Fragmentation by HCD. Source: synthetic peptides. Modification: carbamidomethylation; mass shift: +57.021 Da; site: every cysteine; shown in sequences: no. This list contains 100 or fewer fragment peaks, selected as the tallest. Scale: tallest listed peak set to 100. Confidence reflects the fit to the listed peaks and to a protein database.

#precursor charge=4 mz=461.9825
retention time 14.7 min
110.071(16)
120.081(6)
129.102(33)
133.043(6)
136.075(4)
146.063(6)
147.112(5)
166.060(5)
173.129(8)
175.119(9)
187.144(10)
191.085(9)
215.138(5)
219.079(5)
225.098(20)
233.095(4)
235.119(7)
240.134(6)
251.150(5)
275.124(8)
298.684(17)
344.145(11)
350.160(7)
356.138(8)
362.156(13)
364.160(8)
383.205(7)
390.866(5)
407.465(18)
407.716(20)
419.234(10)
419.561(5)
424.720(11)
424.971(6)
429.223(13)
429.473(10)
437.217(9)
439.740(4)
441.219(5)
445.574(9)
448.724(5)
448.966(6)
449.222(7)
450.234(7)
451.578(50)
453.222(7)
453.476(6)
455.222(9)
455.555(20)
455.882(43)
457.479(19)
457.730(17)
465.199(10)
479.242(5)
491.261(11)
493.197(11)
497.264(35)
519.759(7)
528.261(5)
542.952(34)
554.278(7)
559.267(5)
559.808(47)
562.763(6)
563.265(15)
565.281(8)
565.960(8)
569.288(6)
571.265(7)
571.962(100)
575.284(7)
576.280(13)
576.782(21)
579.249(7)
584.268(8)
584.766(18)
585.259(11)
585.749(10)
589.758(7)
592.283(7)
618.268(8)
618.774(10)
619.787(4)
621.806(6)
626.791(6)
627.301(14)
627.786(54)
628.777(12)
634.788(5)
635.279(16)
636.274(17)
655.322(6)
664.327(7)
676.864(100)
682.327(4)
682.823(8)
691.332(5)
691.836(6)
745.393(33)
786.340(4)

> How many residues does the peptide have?
Residue count: 15.

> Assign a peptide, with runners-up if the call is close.
MSHHPHSLRNSCLIR
Match probability: 98%
Alternatives: nothing close

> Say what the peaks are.
175.119 (y1) | 559.808 (y9²⁺) | 676.864 (y11²⁺) | 451.578 (y11³⁺) | 745.393 (y12²⁺) | 497.264 (y12³⁺) | 542.952 (y13³⁺) | 407.465 (y13⁴⁺) | 571.962 (y14³⁺) | 429.223 (y14⁴⁺) | 219.079 (b2) | 356.138 (b3) | 493.197 (b4) | 364.160 (b6²⁺) | 191.085 (a2) | 465.199 (a4) | 457.479 (prec-H2O⁴⁺) | 457.730 (prec-NH3⁴⁺) | 344.145 (int(SHH-H2O)) | 362.156 (int(SHH)) | 110.071 (immonium H) | 133.043 (immonium C(cam)) | 407.716 (y13⁴⁺ isotope) | 429.473 (y14⁴⁺ isotope)